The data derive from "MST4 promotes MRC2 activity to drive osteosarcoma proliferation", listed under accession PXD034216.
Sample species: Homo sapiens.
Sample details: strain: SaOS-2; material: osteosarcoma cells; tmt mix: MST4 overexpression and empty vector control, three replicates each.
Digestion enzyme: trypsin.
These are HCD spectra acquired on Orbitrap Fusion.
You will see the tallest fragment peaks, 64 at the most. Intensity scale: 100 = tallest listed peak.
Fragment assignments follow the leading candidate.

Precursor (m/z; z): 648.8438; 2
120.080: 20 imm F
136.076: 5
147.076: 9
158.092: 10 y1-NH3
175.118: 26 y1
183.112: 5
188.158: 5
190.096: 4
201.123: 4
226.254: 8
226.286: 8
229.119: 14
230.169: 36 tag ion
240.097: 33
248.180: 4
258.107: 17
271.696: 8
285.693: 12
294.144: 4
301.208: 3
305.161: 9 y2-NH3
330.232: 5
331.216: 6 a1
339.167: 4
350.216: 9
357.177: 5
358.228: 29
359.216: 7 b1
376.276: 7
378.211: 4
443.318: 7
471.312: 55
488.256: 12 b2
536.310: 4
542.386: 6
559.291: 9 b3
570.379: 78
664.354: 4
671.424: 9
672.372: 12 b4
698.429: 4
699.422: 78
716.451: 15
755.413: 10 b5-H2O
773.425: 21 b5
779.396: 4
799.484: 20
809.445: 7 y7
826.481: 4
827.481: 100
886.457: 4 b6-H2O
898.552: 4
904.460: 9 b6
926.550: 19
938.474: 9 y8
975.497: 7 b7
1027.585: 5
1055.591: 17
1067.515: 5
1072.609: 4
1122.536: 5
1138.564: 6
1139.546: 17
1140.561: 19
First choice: [TMT6plex]-EEALTMAFR (99%)
Formula: C54[13C]4H94N13[15N]O17S; Calculated monoisotopic mass: 1295.6747 Da; Error: -1.2 ppm; Matched intensity: 24%; Cleavages seen: 8 of 8; Source protein: Arf-GAP with SH3 domain, ANK repeat and PH domain-containing protein 1 (ASAP1, Q9ULH1); Position in protein: 416-424